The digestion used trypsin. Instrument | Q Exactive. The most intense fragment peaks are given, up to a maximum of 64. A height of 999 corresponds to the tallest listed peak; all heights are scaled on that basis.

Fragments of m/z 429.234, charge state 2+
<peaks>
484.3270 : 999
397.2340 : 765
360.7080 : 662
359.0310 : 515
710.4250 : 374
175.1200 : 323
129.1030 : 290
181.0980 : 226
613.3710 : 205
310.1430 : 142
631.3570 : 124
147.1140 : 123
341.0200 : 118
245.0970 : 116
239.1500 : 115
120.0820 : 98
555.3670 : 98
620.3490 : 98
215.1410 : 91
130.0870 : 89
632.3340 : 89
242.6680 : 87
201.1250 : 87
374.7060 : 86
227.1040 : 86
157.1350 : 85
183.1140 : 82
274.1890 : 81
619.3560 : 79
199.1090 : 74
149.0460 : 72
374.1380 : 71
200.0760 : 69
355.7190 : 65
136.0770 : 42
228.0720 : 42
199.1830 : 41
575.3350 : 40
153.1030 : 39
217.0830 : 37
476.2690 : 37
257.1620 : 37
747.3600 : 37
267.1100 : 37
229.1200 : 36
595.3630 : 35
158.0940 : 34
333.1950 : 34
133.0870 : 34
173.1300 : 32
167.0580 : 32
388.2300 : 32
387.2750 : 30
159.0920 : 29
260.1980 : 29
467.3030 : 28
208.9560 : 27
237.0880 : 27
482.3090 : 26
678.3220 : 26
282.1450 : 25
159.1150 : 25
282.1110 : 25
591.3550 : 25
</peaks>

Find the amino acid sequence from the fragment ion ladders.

Precursor: m/z 429.234; charge: 2+; neutral mass: 856.453 Da.

The y series is read from the C-terminus and starts from water plus a proton (19.018):
y1 175.1200: +156.1022 = R
y2 274.1890: +99.0690 = V
y3 387.2750: +113.0860 = L/I
y4 484.3270: +97.0520 = P
y5 613.3710: +129.0440 = E
y6 710.4250: +97.0540 = P
Gap from the last y ion to MH+: 147.04 = M(+15.99)

b series (read from the N-terminus; start 1.007, a proton):
b2 245.0970: +244.0897 = a gap that could be M(+15.99) + P
b3 374.1380: +129.0410 = E

Record: peptide M[Oxidation]PEPIVR, matched; mass 856.448 Da, calculated. Note that the steps do not separate L from I.

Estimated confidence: 99%
Ion assignments: y4 at 484.3270; precursor-CH4SO++ at 397.2340; y6 at 710.4250; y1 at 175.1200; b2-CH4SO at 181.0980; y5 at 613.3710; b3-CH4SO at 310.1430; b2 at 245.0970; y4++ at 242.6680; y2 at 274.1890; b3 at 374.1380; y6++ at 355.7190; y2-NH3 at 257.1620; y5-H2O at 595.3630; y1-NH3 at 158.0940; y3 at 387.2750; y4-NH3 at 467.3030